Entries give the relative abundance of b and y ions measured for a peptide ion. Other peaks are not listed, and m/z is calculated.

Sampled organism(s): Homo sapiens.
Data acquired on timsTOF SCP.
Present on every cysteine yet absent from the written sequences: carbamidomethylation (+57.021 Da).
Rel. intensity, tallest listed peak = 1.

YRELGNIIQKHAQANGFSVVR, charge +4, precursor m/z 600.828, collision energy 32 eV
- '274.187': 0.18 y2
- '320.172': 0.52 b2
- '373.256': 0.46 y3
- '449.214': 0.81 b3
- '460.288': 0.89 y4
- '480.269': 0.74 b8^2
- '489.262': 0.25 y9^2
- '562.298': 0.24 b4
- '593.310': 0.53 y11^2
- '607.356': 0.45 y5
- '608.346': 0.55 b10^2
- '619.320': 0.74 b5
- '657.357': 0.71 y12^2
- '664.378': 0.47 y6
- '712.394': 0.46 b12^2
- '721.387': 0.50 y13^2
- '733.363': 0.45 b6
- '777.929': 1.00 y14^2
- '778.421': 0.44 y7
- '811.942': 0.55 b14^2
- '846.447': 0.33 b7
- '849.458': 0.44 y8
- '891.492': 0.26 y16^2
- '897.474': 0.45 b16^2
- '977.516': 0.57 y9

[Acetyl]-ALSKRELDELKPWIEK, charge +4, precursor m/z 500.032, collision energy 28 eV
- '276.155': 0.63 y2
- '336.689': 1.00 y5^2
- '389.239': 0.39 y3
- '575.319': 0.71 y4
- '598.367': 0.27 b5
- '663.375': 0.40 b11^2
- '672.372': 0.80 y5
- '800.466': 0.33 y6
- '840.494': 0.07 b7
- '885.991': 0.72 y14^2
- '955.521': 0.23 b8

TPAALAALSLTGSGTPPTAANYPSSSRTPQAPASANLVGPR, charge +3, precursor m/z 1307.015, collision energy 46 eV
- '329.193': 0.65 y3
- '341.182': 0.79 b4
- '454.266': 0.63 b5
- '525.303': 0.65 b6
- '596.340': 0.89 b7
- '655.389': 0.76 y6
- '709.424': 1.00 b8
- '796.456': 0.49 b9
- '947.000': 0.54 y19^2
- '981.548': 0.21 y10
- '1010.588': 0.65 b11
- '1154.642': 0.44 b13

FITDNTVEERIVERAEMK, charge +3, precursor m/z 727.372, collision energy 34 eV
- '261.160': 0.66 b2
- '477.234': 0.51 b4
- '478.233': 0.52 y4
- '566.319': 0.29 y9^2
- '591.277': 0.32 b5
- '630.840': 0.35 y10^2
- '695.361': 0.43 y11^2
- '744.896': 1.00 y12^2
- '795.419': 0.29 y13^2
- '852.441': 0.78 y14^2
- '909.954': 0.49 y15^2
- '920.436': 0.53 b8
- '951.981': 0.37 b16^2
- '960.478': 0.63 y16^2
- '975.529': 0.07 y8
- '1017.502': 0.20 b17^2

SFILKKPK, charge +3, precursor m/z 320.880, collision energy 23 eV
- '235.108': 0.40 b2
- '244.166': 1.00 y2
- '372.261': 0.94 y3
- '461.276': 0.69 b4
- '500.355': 0.62 y4
- '613.440': 0.41 y5

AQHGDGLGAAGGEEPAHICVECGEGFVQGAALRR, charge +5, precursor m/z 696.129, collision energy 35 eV
- '283.620': 0.55 b6^2
- '337.162': 0.92 b3
- '386.233': 0.51 y7^2
- '394.183': 0.58 b4
- '404.191': 1.00 b9^2
- '435.767': 0.44 y8^2
- '496.731': 0.38 b12^2
- '509.210': 0.28 b5
- '509.301': 0.50 y9^2
- '515.341': 0.53 y4
- '537.812': 0.67 y10^2
- '561.252': 0.13 b13^2
- '566.232': 0.69 b6
- '602.333': 0.21 y11^2
- '630.844': 0.25 y12^2
- '643.400': 0.45 y6
- '679.316': 0.44 b7
- '710.859': 0.41 y13^2
- '736.337': 0.89 b8
- '771.458': 0.23 y7
- '775.381': 0.27 y14^2
- '807.374': 0.36 b9
- '870.527': 0.19 y8
- '878.411': 0.36 b10
- '904.930': 0.37 y16^2
- '935.433': 0.34 b11
- '961.472': 0.56 y17^2
- '1030.002': 0.22 y18^2
- '1074.617': 0.12 y10
- '1114.047': 0.32 y20^2

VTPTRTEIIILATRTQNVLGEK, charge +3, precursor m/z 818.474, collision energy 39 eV
- '276.155': 0.33 y2
- '333.177': 0.80 y3
- '446.261': 0.46 y4
- '506.295': 0.87 b9^2
- '555.325': 1.00 b5
- '608.836': 0.40 y11^2
- '656.373': 0.20 b6
- '785.415': 0.22 b7
- '888.479': 0.34 y8
- '898.499': 0.20 b8
- '955.047': 0.64 b17^2
- '1004.581': 0.59 b18^2
- '1011.583': 0.41 b9
- '1089.634': 0.34 b20^2
- '1124.667': 0.46 b10
- '1145.627': 0.41 y10
- '1154.155': 0.38 b21^2
- '1308.789': 0.08 b12

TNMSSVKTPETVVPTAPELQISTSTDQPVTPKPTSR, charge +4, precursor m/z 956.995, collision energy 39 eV
- '460.251': 0.68 y4
- '588.346': 0.10 y5
- '588.782': 1.00 b11^2
- '638.316': 0.49 b12^2
- '685.399': 0.48 y6
- '687.850': 0.71 b13^2
- '748.366': 0.23 b7
- '801.410': 0.41 y15^2
- '849.413': 0.44 b8
- '885.515': 0.24 y8
- '921.981': 0.78 y17^2
- '935.467': 0.55 b18^2
- '978.523': 0.58 y18^2
- '1226.140': 0.57 y23^2

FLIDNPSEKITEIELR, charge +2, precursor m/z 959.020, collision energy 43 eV
- '261.160': 0.74 b2
- '288.203': 0.56 y2
- '374.244': 1.00 b3
- '417.246': 0.34 y3
- '489.271': 0.68 b4
- '530.330': 0.45 y4
- '603.314': 0.65 b5
- '659.372': 0.44 y5
- '760.420': 0.58 y6
- '873.504': 0.17 y7
- '1044.536': 0.25 b9
- '1157.620': 0.32 b10
- '1217.674': 0.33 y10
- '1258.668': 0.20 b11

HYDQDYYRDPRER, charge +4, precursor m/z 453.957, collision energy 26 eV
- '279.161': 0.85 y4^2
- '301.130': 0.39 b2
- '304.162': 0.35 y2
- '416.156': 0.29 b3
- '460.263': 0.49 y3
- '496.257': 0.50 y7^2
- '544.215': 0.33 b4
- '628.752': 1.00 b9^2
- '659.242': 0.05 b5

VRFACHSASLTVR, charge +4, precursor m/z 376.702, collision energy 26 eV
- '274.187': 0.46 y2
- '375.235': 0.47 y3
- '386.190': 0.38 b6^2
- '403.245': 0.29 b3
- '429.706': 0.41 b7^2
- '474.282': 0.25 b4
- '488.319': 0.31 y4
- '508.740': 0.32 b9^2
- '634.313': 1.00 b5

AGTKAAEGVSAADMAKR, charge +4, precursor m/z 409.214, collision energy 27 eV
- '358.208': 0.41 b4
- '374.251': 0.40 y3
- '381.700': 0.88 y7^2
- '429.246': 0.65 b5
- '503.261': 0.25 y10^2
- '505.292': 0.58 y4
- '620.318': 0.56 y5
- '686.347': 0.35 b8
- '691.356': 1.00 y6
- '849.425': 0.28 y8
- '872.447': 0.46 b10

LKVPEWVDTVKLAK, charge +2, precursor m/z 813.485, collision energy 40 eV
- '218.150': 0.46 y2
- '242.186': 0.27 b2
- '331.234': 0.26 y3
- '341.255': 1.00 b3
- '459.329': 0.27 y4
- '558.397': 0.33 y5
- '567.350': 0.61 b5
- '659.445': 0.25 y6
- '774.472': 0.56 y7
- '873.540': 0.26 y8
- '1059.620': 0.28 y9
- '1068.572': 0.28 b9
- '1285.715': 0.32 y11